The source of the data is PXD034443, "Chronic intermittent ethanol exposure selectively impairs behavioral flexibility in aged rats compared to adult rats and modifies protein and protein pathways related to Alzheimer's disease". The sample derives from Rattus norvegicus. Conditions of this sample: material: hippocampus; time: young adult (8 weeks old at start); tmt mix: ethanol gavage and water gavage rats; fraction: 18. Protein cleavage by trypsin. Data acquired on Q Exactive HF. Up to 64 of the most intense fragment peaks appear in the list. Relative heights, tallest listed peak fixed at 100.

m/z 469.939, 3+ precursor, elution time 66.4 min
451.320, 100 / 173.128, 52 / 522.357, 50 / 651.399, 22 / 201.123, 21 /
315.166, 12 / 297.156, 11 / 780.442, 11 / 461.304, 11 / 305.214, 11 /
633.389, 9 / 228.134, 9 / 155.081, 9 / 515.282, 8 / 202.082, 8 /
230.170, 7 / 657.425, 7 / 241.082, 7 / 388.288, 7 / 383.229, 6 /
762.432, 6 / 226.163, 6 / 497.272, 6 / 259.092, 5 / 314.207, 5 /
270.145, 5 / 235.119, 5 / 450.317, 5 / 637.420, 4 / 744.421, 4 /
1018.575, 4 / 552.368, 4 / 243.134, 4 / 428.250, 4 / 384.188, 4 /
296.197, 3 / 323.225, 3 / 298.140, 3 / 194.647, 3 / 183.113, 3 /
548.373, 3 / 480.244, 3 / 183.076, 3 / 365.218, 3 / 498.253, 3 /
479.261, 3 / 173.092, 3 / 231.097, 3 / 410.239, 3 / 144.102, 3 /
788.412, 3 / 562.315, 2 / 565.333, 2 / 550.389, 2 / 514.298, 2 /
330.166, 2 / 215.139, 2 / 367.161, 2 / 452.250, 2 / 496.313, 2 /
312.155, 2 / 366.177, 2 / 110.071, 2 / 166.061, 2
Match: SLLNSLEEAK(tmtpro)
How sure: 0.99
Mods: a TMTpro tag on K10
Calculated mass: 1406.7941 Da
Explained intensity: 74%
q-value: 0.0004
Taxon: Rattus norvegicus
Precursor neutral mass: 1406.795 Da
Residues whose order the peaks leave open: S1-L2
Identified fragments: y1 = 451.320, a2 = 173.128, y2 = 522.357, y3 = 651.399, b2 = 201.123, internal LNS = 315.166, internal LNS-18 = 297.156, y4 = 780.442, cleaved tag = 305.214, y3-18 = 633.389, internal LN = 228.134, b5 = 515.282, internal NS = 202.082, internal EE-18 = 241.082, y4-18 = 762.432, y1^2 = 226.163, b5-18 = 497.272, internal EE = 259.092, b3 = 314.207, internal LE = 243.134, b4 = 428.250, b3-18 = 296.197, b2-18 = 183.113, b5-17 = 498.253, internal EE-28 = 231.097, b4-18 = 410.239, internal SLE = 330.166, internal LE-28 = 215.139, internal SLE-18 = 312.155